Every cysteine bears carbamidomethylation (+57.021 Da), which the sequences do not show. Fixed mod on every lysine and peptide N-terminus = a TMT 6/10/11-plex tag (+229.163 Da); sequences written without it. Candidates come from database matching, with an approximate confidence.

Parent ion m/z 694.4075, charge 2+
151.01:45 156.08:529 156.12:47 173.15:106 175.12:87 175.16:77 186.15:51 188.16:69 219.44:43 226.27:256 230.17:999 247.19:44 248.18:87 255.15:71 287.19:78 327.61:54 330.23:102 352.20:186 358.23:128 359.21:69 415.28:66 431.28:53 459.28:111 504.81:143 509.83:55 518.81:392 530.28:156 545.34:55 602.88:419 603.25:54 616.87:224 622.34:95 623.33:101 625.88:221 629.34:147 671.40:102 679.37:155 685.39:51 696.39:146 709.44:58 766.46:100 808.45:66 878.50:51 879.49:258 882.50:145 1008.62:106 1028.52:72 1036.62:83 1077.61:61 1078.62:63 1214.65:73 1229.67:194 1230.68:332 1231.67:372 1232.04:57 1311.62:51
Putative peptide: GATYGKPVH
Chance of being right: 99%
Modified residues: only the fixed ones
Elemental formula: C58[13C]8H104N14[15N]2O16
Mass error: -1.5 ppm
Intensity explained: 43%
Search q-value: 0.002
Protein: Large ribosomal subunit protein eL15 (RPL15, P61313)
Taxon: Homo sapiens
Precursor neutral mass: 1386.800 Da
Cleavage: one end was not made by the enzyme
Stretches of unproven order: none
Fragment annotation:
151.01 45 ?
156.08 529 y1
156.12 47 ?
173.15 106 ?
175.12 87 ?
175.16 77 ?
186.15 51 ?
188.16 69 ?
219.44 43 ?
226.27 256 ?
230.17 999 whole tag
247.19 44 ?
248.18 87 ?
255.15 71 y2
287.19 78 b1
327.61 54 ?
330.23 102 a2
352.20 186 y3
358.23 128 b2
359.21 69 ?
415.28 66 ?
431.28 53 a3
459.28 111 b3
504.81 143 ?
509.83 55 ?
518.81 392 b6(2+)
530.28 156 ?
545.34 55 ?
602.88 419 ?
603.25 54 ?
616.87 224 b8(2+)
622.34 95 b4
623.33 101 ?
625.88 221 ?
629.34 147 ?
671.40 102 ?
679.37 155 b5
685.39 51 ?
696.39 146 ?
709.44 58 y4
766.46 100 y5
808.45 66 ?
878.50 51 ?
879.49 258 ?
882.50 145 ?
1008.62 106 a6
1028.52 72 ?
1036.62 83 b6
1077.61 61 ?
1078.62 63 ?
1214.65 73 ?
1229.67 194 ?
1230.68 332 ?
1231.67 372 ?
1232.04 57 ?
1311.62 51 ?

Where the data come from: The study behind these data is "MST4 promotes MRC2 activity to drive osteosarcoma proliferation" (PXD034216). Sampled organism(s): Homo sapiens. Experimental condition: strain: SaOS-2; material: osteosarcoma cells; tmt mix: MST4 overexpression and empty vector control, three replicates each. Digestion protease: trypsin. Spectra were recorded on Orbitrap Fusion using HCD fragmentation.